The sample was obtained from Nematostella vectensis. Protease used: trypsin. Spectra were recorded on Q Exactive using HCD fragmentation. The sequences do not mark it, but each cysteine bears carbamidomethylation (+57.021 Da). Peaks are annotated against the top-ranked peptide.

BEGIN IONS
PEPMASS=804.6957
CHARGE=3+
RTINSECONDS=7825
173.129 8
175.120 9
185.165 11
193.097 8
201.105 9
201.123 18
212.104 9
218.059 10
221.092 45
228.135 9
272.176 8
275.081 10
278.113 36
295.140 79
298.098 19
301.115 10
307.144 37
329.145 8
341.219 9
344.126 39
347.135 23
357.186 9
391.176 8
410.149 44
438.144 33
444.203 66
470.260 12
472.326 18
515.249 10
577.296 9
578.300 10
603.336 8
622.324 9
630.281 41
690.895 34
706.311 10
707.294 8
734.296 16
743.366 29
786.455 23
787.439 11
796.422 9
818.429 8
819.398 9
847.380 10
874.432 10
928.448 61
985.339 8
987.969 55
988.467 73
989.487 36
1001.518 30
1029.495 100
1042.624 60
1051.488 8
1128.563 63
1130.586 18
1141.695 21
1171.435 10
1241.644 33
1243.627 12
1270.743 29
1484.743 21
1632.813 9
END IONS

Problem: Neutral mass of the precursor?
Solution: (m/z − 1.00728) × 3 = 2411.065 Da.

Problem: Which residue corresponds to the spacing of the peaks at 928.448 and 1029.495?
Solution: The observed gap, 101.047, agrees with the residue mass of threonine (T), 101.048.

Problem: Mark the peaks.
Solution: 307.144 (y2) | 444.203 (y3) | 630.281 (y4) | 743.366 (y5) | 928.448 (y7) | 1029.495 (y8) | 515.249 (y8++) | 1128.563 (y9) | 1241.644 (y10) | 1484.743 (y12) | 987.969 (y16++) | 221.092 (b2) | 278.113 (b3) | 438.144 (b4) | 1171.435 (b10) | 193.097 (a2) | 410.149 (a4) | 173.129 (int VT-CO) | 201.123 (int VT) | 218.059 (int GC) | 275.081 (int GGC) | 298.098 (int HC) | 344.126 (int PMD) | 391.176 (int FGW) | 734.296 (int PMDFGW) | 988.467 (y16++ iso1)

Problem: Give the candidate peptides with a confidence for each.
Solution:
1. YGGCPMDFGWLVTGQLWHCK [very strong, 99%]

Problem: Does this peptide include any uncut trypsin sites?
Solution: Count: 0.

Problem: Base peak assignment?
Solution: m/z 1029.495 corresponds to y8, i.e. the last 8 residues (TGQLWHCK), charge 1+.